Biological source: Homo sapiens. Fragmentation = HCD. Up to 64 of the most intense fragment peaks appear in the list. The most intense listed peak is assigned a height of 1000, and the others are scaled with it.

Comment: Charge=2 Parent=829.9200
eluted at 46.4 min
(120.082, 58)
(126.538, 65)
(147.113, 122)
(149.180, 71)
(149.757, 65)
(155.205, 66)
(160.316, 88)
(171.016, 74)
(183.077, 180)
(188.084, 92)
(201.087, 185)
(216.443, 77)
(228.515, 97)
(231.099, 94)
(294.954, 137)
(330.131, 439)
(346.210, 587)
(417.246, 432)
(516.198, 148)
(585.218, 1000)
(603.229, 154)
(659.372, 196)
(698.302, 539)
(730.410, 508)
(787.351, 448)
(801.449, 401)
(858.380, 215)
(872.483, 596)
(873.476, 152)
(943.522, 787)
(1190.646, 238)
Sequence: [+42.0106]-SAEEGSLAAAAELAAQK
Est. probability: 0.99
Theoretical neutral mass: 1657.8159 Da; Error: +5.8 ppm; Backbone bonds with an ion: 12 of 16; Precursor neutral mass: 1657.825 Da; Order not shown by the fragments: S1-A2, E4-G5, E12-L13, A15-Q16
What each peak is: {"147.113": "y1", "183.077": "b2-H2O", "201.087": "b2", "330.131": "b3", "346.210": "y3", "417.246": "y4", "516.198": "b5", "585.218": "b6-H2O", "603.229": "b6", "659.372": "y6", "698.302": "b7-H2O", "730.410": "y7", "787.351": "b8", "801.449": "y8", "858.380": "b9", "872.483": "y9", "943.522": "y10"}